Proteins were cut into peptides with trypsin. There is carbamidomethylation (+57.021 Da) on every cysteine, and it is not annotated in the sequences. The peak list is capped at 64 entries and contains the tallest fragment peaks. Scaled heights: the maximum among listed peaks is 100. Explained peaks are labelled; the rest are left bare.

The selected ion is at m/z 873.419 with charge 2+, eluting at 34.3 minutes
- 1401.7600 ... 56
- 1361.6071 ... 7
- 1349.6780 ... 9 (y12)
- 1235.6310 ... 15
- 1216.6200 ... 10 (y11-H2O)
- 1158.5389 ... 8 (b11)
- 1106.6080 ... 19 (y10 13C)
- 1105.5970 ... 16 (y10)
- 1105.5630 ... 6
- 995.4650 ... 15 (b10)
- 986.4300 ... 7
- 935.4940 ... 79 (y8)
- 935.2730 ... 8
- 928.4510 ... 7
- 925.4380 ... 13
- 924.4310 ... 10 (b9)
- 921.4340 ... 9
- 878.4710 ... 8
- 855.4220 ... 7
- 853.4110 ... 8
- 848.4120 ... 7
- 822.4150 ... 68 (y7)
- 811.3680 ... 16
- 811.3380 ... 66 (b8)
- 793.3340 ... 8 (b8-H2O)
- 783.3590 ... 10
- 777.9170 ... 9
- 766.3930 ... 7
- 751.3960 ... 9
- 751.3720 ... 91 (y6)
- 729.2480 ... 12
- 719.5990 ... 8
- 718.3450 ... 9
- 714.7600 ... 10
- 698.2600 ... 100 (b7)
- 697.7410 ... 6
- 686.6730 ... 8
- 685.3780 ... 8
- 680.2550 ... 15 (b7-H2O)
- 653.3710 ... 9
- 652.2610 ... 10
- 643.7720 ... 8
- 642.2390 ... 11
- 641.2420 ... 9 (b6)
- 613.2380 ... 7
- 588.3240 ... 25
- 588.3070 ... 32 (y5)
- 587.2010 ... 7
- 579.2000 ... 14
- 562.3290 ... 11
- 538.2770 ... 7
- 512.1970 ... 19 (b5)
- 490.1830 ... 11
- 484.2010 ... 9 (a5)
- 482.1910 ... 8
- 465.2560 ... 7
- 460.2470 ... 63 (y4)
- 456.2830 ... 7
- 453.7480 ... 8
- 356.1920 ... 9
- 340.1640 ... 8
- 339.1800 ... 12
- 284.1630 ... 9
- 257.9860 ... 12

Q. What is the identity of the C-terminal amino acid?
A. Arginine, i.e. R.

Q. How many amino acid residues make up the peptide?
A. Residue count: 16.

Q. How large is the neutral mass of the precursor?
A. 1744.823 Da, i.e. (m/z − 1.00728) × 2.

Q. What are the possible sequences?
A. {"[-17.0265]-QPTSDEGLLAYQGLDR": "99%"}

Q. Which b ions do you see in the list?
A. b5, b6, b7, b8, b9, b10 and b11.

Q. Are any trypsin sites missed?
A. No.

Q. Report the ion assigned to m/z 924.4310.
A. m/z 924.4310, ion b9, the first 9 residues (QPTSDEGLL), charge 1+.

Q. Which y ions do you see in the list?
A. y4, y5, y6, y7, y8, y10 and y12.